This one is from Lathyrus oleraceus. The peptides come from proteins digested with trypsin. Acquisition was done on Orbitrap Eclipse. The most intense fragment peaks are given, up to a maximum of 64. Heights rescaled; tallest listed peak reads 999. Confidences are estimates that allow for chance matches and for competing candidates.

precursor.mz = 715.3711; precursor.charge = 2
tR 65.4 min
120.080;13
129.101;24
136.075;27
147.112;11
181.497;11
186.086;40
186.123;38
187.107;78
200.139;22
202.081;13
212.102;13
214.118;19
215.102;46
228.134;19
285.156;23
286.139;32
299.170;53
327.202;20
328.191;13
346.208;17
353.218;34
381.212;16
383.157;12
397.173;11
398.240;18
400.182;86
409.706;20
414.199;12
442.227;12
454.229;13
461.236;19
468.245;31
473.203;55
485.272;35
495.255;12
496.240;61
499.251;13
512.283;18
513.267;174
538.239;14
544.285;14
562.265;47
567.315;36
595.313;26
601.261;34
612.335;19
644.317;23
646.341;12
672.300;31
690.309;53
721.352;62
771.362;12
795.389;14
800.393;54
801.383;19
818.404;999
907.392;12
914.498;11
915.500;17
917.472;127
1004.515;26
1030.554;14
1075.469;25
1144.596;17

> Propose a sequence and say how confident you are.
- N(+0.98)VANLVPPYDQAK: 95%

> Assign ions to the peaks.
y1-H2O+ 129.10, imm(Y) 136.08, y1+ 147.11, internal AN 186.09, a2+ 187.11, y2-H2O+ 200.14, b2+ 215.10, internal NL 228.13, internal VAN 285.16, b3+ 286.14, internal ANL 299.17, internal NLV 327.20, y3+ 346.21, b4-NH3+ 383.16, internal VANL 398.24, b4+ 400.18, y7++ 409.71, y4+ 461.24, internal PPYD 473.20, a5+ 485.27, b5-H2O+ 495.26, b5-NH3+ 496.24, b5+ 513.27, b6-NH3+ 595.31, internal PPYDQ 601.26, b6+ 612.34, internal PPYDQA 672.30, y6+ 721.35, y7-H2O+ 800.39, y7-NH3+ 801.38, y7+ 818.40, y8+ 917.47, y9+ 1030.55, y10+ 1144.60

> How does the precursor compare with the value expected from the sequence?
Error +1.9 ppm vs. calculated m/z 715.3697.

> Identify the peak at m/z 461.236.
Ion: y4+. m/z: 461.236. Corresponds to the last 4 residues (DQAK), charge 1+.

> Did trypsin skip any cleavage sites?
There are none.